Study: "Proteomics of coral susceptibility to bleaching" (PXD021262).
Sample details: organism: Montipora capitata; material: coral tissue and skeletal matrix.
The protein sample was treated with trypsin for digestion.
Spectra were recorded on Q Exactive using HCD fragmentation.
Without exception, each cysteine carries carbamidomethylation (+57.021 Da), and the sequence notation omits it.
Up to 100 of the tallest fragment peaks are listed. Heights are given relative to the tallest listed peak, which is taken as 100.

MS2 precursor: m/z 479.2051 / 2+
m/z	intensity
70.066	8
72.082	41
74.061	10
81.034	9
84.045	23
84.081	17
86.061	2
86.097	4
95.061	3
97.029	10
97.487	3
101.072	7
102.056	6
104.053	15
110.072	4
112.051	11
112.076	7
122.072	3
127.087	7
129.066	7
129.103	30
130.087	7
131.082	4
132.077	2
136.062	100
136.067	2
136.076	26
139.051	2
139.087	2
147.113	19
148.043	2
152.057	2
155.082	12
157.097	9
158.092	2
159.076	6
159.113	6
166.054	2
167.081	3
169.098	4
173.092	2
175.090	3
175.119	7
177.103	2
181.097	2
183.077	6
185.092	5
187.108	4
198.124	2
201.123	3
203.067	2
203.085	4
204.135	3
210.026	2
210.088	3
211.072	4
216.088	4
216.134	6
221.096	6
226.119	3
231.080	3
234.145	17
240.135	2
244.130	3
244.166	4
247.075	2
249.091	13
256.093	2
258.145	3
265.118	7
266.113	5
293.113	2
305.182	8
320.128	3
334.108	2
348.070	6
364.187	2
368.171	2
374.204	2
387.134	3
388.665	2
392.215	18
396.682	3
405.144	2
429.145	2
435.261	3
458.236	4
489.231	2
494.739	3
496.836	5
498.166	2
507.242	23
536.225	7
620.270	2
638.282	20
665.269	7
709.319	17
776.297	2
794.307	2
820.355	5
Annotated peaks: 147.113 y1; 234.145 y2; 305.182 y3; 392.215 y4; 507.242 y5; 638.282 y6; 709.319 y7; 249.091 b2; 320.128 b3; 129.103 y1-H2O; 130.087 y1-NH3; 216.134 y2-H2O; 374.204 y4-H2O; 489.231 y5-H2O; 620.270 y6-H2O; 396.682 y8-H2O++; 185.092 b2-CH4SO; 231.080 b2-H2O; 221.096 a2; 334.108 internal MDS; 405.144 internal AMDS; 74.061 imm T; 84.081 imm K-NH3; 104.053 imm M
Proposed sequence: M(+15.99)TAMDSASK (99%)
Calculated monoisotopic mass: 956.3943 Da; Explained intensity: 34%; Cleavages seen: 7 of 8; Observed mass: 956.396 Da